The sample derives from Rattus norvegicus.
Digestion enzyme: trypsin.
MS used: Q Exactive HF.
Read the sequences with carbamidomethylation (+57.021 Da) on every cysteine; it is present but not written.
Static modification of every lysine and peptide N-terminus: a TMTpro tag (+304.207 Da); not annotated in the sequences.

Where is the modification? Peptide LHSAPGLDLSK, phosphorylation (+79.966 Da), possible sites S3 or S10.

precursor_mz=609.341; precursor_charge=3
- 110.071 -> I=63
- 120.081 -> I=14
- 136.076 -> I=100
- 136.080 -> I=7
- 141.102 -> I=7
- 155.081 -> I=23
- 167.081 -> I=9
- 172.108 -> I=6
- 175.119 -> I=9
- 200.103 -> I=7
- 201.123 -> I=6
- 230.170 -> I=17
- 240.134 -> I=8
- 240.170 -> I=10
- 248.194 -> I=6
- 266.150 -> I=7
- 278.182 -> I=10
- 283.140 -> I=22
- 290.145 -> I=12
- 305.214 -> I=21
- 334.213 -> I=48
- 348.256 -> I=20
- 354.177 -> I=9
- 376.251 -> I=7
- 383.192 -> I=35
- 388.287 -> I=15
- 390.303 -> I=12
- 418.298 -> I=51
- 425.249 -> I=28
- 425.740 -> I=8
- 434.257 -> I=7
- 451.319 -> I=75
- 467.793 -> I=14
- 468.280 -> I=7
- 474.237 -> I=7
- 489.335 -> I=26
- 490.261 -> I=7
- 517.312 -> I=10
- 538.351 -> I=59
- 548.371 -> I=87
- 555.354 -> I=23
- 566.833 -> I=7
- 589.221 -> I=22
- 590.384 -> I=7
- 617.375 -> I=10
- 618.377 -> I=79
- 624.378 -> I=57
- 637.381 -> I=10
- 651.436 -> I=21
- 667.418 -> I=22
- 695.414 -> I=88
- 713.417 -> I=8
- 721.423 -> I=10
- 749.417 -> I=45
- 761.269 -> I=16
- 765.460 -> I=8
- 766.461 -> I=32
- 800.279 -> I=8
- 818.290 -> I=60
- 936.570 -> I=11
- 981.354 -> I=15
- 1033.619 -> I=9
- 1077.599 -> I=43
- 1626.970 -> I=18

LHS[+79.9663]APGLDLSK, with S3 as the site. Judged by y2 at 538.351, y3 at 651.436 and y4 at 766.461, the fit is to S3 and not to S10.

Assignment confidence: confident
Ion assignments: {"110.071": "imm. H", "278.182": "b2++", "305.214": "cleaved tag", "383.192": "internal PGLD", "390.303": "a1", "418.298": "b1", "425.249": "b6-H3PO4++", "451.319": "y1", "474.237": "b6++", "517.312": "y7++", "538.351": "y2", "555.354": "b2", "624.378": "b3-H3PO4", "651.436": "y3", "695.414": "b4-H3PO4", "766.461": "y4", "936.570": "y6", "1033.619": "y7", "1077.599": "b8-H3PO4"}